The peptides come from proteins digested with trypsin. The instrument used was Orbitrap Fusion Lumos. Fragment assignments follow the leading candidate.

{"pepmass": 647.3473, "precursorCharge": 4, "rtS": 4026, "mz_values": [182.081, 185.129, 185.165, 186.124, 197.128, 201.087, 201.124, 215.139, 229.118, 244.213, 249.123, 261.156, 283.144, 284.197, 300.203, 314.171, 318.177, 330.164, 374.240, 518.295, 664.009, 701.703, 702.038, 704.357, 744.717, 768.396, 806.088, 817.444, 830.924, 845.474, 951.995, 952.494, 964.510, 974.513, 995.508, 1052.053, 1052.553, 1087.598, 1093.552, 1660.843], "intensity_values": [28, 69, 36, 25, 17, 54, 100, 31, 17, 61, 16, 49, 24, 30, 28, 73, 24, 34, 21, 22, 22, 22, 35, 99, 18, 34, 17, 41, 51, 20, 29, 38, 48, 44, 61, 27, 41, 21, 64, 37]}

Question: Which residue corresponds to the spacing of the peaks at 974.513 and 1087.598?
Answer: The step is 113.085; leucine or isoleucine (L/I) has residue mass 113.084 and matches it.

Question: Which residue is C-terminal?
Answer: K, lysine.

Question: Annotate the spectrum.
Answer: y2 +NK 261.16; y3 +L 374.24; y7 845.47; y8 +E 974.51; y9 +I 1087.60; y14 1660.84; y14++ 830.92; y17++ +GGK 952.00; y18++ +S 995.51; y18+++ 664.01; y19++ +L 1052.05; y19+++ 701.70; y20+++ +E 744.72; y21+++ +A 768.40; y22+++ +I 806.09; b3 +AVI 284.20; int. IAE 314.17; int. ELS 330.16; y19+++ M+1 702.04; y17++ M+1 952.49; y19++ M+1 1052.55

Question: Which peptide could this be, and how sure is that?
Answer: AVIAELSGGKPFEEAIEDKEVLNK [0.99]

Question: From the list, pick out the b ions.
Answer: b3.

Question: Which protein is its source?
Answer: Long-chain-fatty-acid--CoA ligase, putative (EHI_147010, C4M8T2), residues 598 to 621.

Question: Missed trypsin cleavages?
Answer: Cleavage was missed after K19, for a total of 1.